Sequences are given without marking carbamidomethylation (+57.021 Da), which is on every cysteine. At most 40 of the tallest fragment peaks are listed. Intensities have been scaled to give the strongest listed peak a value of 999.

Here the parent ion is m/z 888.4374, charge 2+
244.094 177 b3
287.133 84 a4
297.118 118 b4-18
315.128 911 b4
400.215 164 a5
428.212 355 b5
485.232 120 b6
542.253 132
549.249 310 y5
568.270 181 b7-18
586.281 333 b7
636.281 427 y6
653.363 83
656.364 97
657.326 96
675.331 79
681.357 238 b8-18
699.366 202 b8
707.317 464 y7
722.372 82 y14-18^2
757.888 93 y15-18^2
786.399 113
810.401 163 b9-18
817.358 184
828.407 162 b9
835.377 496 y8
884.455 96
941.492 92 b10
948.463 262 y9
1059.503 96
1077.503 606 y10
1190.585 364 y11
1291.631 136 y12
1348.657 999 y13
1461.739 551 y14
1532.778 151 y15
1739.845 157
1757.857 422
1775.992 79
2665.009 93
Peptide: GDAAIGTLELQASGTEDK
Est. probability: 0.99
Modifications: none
Calculated mass: 1774.8585 Da
Precursor mass error: +1.0 ppm
Backbone bonds with an ion: 11 of 17
Precursor neutral mass: 1774.860 Da

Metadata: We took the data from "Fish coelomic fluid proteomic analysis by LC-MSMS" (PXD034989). The sample was digested using trypsin. The spectra were recorded on timsTOF Pro.